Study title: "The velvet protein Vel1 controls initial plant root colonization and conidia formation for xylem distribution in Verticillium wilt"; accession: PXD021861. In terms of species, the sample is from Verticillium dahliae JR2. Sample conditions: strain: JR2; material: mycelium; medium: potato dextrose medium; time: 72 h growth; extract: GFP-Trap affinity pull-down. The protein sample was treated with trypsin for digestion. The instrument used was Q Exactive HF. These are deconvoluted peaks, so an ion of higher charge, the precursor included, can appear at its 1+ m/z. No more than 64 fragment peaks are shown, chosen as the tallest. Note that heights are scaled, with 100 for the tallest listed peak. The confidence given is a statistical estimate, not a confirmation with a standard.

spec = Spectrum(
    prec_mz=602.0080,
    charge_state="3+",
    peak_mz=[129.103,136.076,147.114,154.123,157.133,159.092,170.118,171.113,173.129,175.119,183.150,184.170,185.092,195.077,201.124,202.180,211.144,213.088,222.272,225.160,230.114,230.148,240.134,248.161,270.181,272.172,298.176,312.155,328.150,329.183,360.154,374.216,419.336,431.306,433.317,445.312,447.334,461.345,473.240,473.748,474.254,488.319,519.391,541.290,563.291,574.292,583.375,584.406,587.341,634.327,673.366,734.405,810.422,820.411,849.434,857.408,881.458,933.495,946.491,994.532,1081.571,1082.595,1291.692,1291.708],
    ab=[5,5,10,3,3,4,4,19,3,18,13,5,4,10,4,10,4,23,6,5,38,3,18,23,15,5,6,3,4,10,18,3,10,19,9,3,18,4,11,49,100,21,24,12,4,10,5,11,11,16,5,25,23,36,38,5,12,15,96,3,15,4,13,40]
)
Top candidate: TQVALPISLAHVAEAQR (99%)
Modifications: none | Monoisotopic mass: 1803.0003 Da | Error: +1.0 ppm | Matched intensity: 23% | Cleavages seen: 11 of 16 | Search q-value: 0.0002 | Source protein: Pyruvate dehydrogenase complex protein X component (VDGE_06414, A0A444RM54) | Organism: Verticillium dahliae | Residues the ladder does not order: T1-Q2, A4-L5, P6-I7, A13-E14, A15-Q16
Ions assigned:
mz,ion
175.119,y1
213.088,b2-NH3
230.114,b2
298.176,int. PIS
312.155,b3-NH3
329.183,b3
374.216,y3
541.290,y10²⁺
574.292,y5
673.366,y6
810.422,y7
881.458,y8
994.532,y9
1081.571,y10
1291.708,y12